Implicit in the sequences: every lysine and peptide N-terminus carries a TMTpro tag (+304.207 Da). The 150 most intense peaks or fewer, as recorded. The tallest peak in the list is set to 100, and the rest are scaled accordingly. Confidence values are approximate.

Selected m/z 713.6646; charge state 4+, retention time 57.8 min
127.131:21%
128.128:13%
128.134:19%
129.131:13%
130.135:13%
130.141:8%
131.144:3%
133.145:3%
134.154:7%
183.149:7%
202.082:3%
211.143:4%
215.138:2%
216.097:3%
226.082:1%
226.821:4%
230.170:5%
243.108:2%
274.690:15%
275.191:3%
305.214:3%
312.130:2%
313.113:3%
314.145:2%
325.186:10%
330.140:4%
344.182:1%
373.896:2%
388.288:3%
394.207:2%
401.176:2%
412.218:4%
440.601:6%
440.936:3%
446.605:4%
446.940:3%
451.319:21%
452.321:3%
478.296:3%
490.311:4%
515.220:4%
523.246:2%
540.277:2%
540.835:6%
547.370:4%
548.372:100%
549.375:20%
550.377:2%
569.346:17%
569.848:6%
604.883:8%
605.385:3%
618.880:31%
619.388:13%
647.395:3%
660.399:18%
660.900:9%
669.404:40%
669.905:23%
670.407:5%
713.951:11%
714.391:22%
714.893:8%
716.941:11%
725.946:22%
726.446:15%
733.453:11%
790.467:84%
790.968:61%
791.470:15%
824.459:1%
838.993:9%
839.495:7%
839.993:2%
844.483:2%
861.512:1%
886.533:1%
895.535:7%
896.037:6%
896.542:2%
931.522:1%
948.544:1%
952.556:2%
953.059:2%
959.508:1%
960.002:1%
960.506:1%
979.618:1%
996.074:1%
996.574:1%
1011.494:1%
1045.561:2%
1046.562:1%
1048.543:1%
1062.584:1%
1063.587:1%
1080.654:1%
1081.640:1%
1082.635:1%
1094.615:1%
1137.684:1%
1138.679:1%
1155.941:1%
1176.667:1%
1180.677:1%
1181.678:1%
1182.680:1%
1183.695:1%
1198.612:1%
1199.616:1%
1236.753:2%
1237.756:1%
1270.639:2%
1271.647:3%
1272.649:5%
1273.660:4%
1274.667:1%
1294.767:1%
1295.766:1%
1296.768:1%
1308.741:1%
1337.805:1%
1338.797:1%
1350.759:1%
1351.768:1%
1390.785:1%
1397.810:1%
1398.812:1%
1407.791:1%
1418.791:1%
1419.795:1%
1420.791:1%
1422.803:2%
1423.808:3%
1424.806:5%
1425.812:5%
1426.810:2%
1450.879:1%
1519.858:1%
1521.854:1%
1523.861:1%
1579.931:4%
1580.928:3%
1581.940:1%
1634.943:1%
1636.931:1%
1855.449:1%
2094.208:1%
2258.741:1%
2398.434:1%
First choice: GKANTGVTLEPINSQNAPK (0.99)
Formula: C106[13C]21H214N28[15N]6O38; Calculated mass: 2850.6385 Da; Mass error: -3.2 ppm; Intensity explained: 81%; Bond coverage: 14 of 18; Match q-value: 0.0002; Order not fixed by the main ion series: G1-N4, N16-A17
Labelled peaks: y1 (451.319), y2 (548.372), y2²⁺ (274.690), y4 (733.453), y5 (861.512), y6 (948.544), y7 (1062.584), b4 (979.618), b4²⁺ (490.311), b5 (1080.654), b5²⁺ (540.835), b6 (1137.684), b6²⁺ (569.346), b7 (1236.753), b7²⁺ (618.880), b8 (1337.805), b8²⁺ (669.404), b9 (1450.879), b9²⁺ (725.946), b10 (1579.931), b10²⁺ (790.467), b11²⁺ (838.993), b12²⁺ (895.535), b13²⁺ (952.556), b14²⁺ (996.074), y5-NH3 (844.483), y6-NH3 (931.522), y7-NH3 (1045.561), b8-H2O²⁺ (660.399), b9-H2O²⁺ (716.941), b12-H2O²⁺ (886.533), int(PI-CO) (183.149), int(NS) (202.082), int(PI) (211.143), int(TL) (215.138), int(NT) (216.097), int(QN) (243.108), int(NSQ-H2O) (312.130), int(QNA) (314.145), int(PIN) (325.186), int(NSQ) (330.140), int(TLE) (344.182), int(SQNA) (401.176), int(PINS) (412.218), int(PINSQ) (540.277), whole tag (305.214), tag reporter (127.131), tag reporter (128.128), tag reporter (128.134), tag reporter (129.131), tag reporter (130.135), tag reporter (130.141), tag reporter (131.144), tag reporter (133.145), tag reporter (134.154), y2²⁺ M+1 (275.191), y1 M+1 (452.321), y2 M+1 (549.375), y2 M+2 (550.377), b6²⁺ M+1 (569.848), b8-H2O²⁺ M+1 (660.900), b8²⁺ M+1 (669.905), b8²⁺ M+2 (670.407), b9²⁺ M+1 (726.446), b10²⁺ M+1 (790.968), b10²⁺ M+2 (791.470), b11²⁺ M+1 (839.495), b11²⁺ M+2 (839.993), b12²⁺ M+1 (896.037), b12²⁺ M+2 (896.542), b13²⁺ M+1 (953.059), b14²⁺ M+1 (996.574), y7-NH3 M+1 (1046.562), y7 M+1 (1063.587), b6 M+1 (1138.679), b7 M+1 (1237.756), b10 M+1 (1580.928), b10 M+2 (1581.940)

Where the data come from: Enzyme: trypsin. MS instrument: Orbitrap Fusion Lumos.